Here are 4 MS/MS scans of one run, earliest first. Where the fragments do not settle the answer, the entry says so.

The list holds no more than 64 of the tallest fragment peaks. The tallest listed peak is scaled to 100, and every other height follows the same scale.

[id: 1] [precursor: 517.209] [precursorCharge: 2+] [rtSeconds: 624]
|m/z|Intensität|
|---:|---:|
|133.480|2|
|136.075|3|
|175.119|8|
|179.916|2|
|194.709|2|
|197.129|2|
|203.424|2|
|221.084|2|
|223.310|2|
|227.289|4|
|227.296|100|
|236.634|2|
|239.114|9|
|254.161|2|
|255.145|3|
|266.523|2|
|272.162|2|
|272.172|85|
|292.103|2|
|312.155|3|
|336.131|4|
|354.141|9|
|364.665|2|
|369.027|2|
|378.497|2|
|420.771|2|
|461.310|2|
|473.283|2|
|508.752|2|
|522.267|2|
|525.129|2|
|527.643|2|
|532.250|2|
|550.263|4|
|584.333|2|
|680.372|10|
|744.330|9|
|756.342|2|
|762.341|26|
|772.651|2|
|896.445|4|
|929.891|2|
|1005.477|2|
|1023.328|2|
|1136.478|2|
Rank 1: no confident match
Neutral mass: 1032.403 Da

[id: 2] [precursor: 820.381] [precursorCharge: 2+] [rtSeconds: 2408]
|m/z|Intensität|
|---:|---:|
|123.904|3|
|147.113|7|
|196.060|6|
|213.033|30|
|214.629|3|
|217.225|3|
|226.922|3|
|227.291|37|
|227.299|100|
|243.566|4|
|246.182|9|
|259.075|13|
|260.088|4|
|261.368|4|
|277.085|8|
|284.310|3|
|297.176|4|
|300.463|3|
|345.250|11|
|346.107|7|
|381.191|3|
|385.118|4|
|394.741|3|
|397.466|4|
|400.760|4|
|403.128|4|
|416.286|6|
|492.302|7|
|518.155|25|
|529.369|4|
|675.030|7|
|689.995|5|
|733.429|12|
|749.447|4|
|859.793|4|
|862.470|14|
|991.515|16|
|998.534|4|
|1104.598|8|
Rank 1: EM(+15.99)SGDLEEGM(+15.99)LAVVK
ID confidence: 99%
Other contenders: none in contention
Species: Homo sapiens; Neutral mass: 1638.747 Da
Peak labels: 147.11 (y1); 246.18 (y2); 259.08 (b2-H2O); 260.09 (internal-SGD); 277.09 (b2); 345.25 (y3); 346.11 (b3-H2O); 403.13 (b4-H2O); 416.29 (y4); 518.16 (b5-H2O); 529.37 (y5); 733.43 (y7); 862.47 (y8); 991.52 (y9); 1104.60 (y10)

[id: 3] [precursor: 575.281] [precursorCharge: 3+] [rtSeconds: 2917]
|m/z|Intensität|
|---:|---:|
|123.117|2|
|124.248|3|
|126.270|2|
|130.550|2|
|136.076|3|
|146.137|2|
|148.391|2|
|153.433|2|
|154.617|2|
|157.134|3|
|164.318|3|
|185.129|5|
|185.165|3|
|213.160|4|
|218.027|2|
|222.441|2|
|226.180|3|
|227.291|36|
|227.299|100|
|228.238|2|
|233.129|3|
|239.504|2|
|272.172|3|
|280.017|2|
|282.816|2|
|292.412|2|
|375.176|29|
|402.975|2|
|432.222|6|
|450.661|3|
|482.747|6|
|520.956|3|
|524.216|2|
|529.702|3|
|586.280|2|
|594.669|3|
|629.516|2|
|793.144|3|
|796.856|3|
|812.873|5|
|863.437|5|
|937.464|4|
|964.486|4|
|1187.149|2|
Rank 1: NNKEHHTQEM(+15.99)GVKR
ID confidence: 30%
Other contenders: none in contention
Neutral mass: 1722.821 Da
Peak labels: 432.22 (y7++); 482.75 (y8++); 863.44 (y7); 964.49 (y8)

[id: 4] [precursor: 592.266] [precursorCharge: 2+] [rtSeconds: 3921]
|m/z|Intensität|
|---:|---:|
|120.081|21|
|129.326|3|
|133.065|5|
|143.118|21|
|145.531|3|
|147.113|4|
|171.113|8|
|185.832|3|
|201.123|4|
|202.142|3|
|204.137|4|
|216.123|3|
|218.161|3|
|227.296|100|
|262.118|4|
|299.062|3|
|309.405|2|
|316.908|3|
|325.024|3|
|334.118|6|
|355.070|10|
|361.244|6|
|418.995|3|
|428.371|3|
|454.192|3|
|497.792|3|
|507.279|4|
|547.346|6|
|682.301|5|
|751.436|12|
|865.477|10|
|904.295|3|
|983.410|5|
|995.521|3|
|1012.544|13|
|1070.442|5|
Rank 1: LSQSM(+15.99)ESNSGK
ID confidence: 90%
Other contenders: none in contention
Species: Homo sapiens; Neutral mass: 1182.517 Da
Peak labels: 147.11 (y1); 201.12 (b2); 204.14 (y2); 983.41 (y9); 1070.44 (y10)

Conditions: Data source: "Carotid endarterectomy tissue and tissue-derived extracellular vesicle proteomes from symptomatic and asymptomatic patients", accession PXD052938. This sample is of Homo sapiens origin. Tissue was pulverised and extracted in RIPA buffer. EVs were isolated by collagenase digestion, size exclusion chromatography and density gradient ultracentrifugation. Digestion used the PreOmics iST kit (Lys-C/trypsin). Label-free LC-MS/MS was run on an Orbitrap Exploris 480. Digestion: trypsin. The spectra come from Orbitrap Exploris 480, and fragmentation was by HCD.